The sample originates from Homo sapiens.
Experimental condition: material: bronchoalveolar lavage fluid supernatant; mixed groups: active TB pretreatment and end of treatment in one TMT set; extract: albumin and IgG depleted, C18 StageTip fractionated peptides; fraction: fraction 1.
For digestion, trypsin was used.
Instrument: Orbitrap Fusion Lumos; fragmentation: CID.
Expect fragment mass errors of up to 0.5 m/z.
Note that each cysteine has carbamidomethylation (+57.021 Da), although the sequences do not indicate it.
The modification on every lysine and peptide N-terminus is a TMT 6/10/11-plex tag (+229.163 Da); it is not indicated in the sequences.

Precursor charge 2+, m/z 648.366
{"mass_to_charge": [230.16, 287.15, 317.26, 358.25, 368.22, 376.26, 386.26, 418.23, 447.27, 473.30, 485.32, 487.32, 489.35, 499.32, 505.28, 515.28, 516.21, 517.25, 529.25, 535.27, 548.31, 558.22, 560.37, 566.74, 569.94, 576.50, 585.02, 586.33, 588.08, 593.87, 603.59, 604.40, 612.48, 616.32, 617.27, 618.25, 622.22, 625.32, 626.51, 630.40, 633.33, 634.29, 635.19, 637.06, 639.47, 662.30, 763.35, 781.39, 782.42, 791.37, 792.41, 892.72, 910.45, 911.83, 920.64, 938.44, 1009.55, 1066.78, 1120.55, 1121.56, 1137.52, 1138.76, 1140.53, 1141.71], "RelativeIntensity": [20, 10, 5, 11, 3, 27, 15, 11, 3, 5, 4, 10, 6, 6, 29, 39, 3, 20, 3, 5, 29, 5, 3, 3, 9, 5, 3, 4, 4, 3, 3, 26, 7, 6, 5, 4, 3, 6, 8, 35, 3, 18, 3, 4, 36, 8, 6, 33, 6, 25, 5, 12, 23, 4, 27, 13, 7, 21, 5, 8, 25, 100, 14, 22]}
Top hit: GVEFEEK
Certainty: very strong
Alternatives: none
PTMs: only the fixed ones; Theoretical neutral mass: 1294.7175 Da; Intensity explained: 38%; Cleavages seen: 6 of 6; Termini: one end was not made by the enzyme; Order not fixed by the main ion series: none
Labelled peaks: 287.15: b1; 358.25: a2 or y1-H2O; 368.22: b2-H2O; 376.26: y1; 386.26: b2; 487.32: a3 or y2-H2O; 505.28: y2; 515.28: b3; 516.21: b3 iso1; 616.32: y3-H2O; 634.29: y3; 635.19: y3 iso1; 639.47: parent-H2O^2; 662.30: b4; 781.39: y4; 782.42: y4 iso1; 791.37: b5; 792.41: b5 iso1; 910.45: y5; 1009.55: y6